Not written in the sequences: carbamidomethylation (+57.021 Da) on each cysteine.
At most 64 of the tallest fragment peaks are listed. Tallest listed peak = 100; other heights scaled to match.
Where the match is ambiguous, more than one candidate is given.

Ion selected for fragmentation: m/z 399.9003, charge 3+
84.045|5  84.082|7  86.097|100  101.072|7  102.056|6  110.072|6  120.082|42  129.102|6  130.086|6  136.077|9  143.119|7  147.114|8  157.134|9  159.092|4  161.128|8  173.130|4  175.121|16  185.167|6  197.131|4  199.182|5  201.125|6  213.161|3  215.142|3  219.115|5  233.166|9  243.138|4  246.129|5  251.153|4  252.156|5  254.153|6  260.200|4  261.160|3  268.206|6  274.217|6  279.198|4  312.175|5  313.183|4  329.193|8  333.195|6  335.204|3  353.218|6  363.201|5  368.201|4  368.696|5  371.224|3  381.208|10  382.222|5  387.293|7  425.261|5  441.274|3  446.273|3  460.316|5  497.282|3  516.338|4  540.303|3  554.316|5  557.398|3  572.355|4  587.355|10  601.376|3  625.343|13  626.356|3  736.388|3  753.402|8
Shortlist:
#1 LFALQAEIHR | 99%
Modifications: none
Molecular formula: C55H88N16O14
Precursor error: +10.4 ppm
Explained intensity: 50%
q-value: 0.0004
Taxon: Homo sapiens
Observed mass: 1196.679 Da
Fragment assignments:
  175.121 y1+
  312.175 y2+
  425.261 y3+
  625.343 y5+
  753.402 y6+
  261.160 b2+
  368.201 y6-H2O++
  368.696 y6-NH3++
  233.166 a2+
  219.115 internal-FA
  251.153 internal-IH
  84.045 imm. E-H2O
  86.097 imm. L/I
  101.072 imm. Q
  102.056 imm. E
  110.072 imm. H
  120.082 imm. F

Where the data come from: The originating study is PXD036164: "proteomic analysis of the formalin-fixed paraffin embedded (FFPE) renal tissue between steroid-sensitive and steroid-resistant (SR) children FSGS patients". The origin of the sample is Homo sapiens. Experimental condition: material: kidney biopsy, formalin-fixed paraffin-embedded; clinical group: focal segmental glomerulosclerosis (children). Digest: trypsin. Spectra from Q Exactive HF, fragmentation method HCD.